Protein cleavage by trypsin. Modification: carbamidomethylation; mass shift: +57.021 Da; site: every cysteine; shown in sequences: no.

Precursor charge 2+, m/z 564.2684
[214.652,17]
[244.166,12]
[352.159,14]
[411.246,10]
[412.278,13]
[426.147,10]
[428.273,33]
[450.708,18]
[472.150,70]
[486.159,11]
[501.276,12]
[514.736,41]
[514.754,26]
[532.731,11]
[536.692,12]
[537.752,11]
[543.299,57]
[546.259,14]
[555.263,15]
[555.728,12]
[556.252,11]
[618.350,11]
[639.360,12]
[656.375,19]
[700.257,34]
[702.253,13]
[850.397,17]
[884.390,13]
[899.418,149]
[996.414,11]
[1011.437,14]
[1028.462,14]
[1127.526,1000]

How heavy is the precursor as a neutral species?
Using (m/z − 1.00728) × 2, the mass is 1126.522 Da.

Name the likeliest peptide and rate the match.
{"VEY[Phospho]IDRPR": "99%"}

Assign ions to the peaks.
411.246 -> y3-NH3, 428.273 -> y3, 472.150 -> b3, 514.736 -> y7^2+, 543.299 -> y4, 555.263 -> precursor-H2O^2+, 639.360 -> y5-NH3, 656.375 -> y5, 700.257 -> b5, 899.418 -> y6, 1011.437 -> y7-NH3, 1028.462 -> y7, 1127.526 -> precursor

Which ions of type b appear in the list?
b3 and b5.

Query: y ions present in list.
y3, y4, y5, y6 and y7.